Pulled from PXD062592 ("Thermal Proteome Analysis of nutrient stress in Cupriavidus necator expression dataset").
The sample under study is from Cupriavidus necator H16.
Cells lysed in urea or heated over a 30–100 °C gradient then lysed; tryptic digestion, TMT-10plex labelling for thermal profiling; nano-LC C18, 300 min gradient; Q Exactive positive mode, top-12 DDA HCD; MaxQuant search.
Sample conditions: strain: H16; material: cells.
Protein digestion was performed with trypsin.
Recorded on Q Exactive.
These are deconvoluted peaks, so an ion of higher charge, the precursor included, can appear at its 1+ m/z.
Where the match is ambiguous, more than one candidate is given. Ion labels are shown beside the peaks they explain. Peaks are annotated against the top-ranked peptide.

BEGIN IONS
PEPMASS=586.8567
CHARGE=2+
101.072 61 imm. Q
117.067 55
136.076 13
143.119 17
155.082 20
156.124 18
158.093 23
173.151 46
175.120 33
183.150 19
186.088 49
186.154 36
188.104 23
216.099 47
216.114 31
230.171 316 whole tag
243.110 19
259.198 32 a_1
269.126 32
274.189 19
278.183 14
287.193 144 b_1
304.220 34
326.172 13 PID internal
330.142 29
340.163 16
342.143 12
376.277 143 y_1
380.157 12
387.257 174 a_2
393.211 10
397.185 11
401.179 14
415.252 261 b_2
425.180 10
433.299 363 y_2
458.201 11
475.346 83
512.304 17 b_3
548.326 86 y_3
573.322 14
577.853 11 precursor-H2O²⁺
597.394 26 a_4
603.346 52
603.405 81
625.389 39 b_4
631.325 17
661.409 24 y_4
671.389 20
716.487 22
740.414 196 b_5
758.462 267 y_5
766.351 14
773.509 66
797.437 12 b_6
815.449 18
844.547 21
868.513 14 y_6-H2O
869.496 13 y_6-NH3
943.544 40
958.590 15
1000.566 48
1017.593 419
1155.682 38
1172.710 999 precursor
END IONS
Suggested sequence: (tmt)-GQPIDGK(tmt)
Confidence: 99%
Molecular formula: C46[13C]8H91N11[15N]2O15 | Calculated monoisotopic mass: 1171.6967 Da | Share of listed intensity explained: 66% | Cleavages seen: 6 of 6 | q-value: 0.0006 | From protein: ATP synthase subunit alpha (atpA, Q0K5M5) | Residues: 112-118 | Species: Cupriavidus necator | Measured neutral mass: 1171.699 Da | Cleavage: one end was not made by the enzyme | Stretches of unproven order: none